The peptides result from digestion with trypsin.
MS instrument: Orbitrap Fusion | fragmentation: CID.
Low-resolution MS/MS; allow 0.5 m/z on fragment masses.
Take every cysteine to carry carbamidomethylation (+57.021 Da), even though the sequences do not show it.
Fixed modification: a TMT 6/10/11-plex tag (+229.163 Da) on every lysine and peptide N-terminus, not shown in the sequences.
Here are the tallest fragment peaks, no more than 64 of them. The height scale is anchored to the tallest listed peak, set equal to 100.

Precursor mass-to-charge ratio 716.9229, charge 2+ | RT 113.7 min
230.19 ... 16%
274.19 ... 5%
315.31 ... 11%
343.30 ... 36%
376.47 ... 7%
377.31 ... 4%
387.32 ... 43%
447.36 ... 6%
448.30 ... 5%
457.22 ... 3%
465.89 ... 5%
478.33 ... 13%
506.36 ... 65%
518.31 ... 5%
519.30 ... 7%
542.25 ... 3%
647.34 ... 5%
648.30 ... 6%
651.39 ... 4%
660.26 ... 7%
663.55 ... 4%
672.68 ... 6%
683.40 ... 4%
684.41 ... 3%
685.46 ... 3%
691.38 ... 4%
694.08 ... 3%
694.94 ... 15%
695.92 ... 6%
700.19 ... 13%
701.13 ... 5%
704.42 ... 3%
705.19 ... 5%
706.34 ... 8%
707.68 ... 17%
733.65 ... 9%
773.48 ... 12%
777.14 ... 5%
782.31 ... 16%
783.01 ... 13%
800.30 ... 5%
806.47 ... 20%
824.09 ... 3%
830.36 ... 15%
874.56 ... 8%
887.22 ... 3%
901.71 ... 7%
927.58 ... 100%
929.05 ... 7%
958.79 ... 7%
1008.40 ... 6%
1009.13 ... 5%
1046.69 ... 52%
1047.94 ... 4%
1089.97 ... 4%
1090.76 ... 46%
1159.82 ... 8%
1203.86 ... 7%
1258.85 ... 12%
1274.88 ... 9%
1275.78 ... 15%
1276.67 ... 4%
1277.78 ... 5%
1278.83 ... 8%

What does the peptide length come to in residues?
11 residues in total.

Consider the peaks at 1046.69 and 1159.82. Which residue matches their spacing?
With a residue mass of 113.08, leucine or isoleucine (L/I) matches the gap of 113.13.

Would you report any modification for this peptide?
Modifications to report: none.

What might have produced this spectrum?
  LYPGITGDLVR	99%

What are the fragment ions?
927.58: y9 | 506.36: b2 | 1046.69: b8 | 1090.76: y10 | 387.32: y3 | 343.30: b1 | 830.36: y8 | 478.33: a2 | 1258.85: b10 | 773.48: y7 or b5 | 315.31: a1 | 874.56: b6 | 1159.82: b9 | 274.19: y2 | 542.25: y5-NH3

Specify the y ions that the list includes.
y2, y3, y8, y9 and y10.

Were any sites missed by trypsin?
No site was missed.

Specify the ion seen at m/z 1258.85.
The peak at m/z 1258.85 is the ion b10, which here means the first 10 residues (LYPGITGDLV), charge 1+.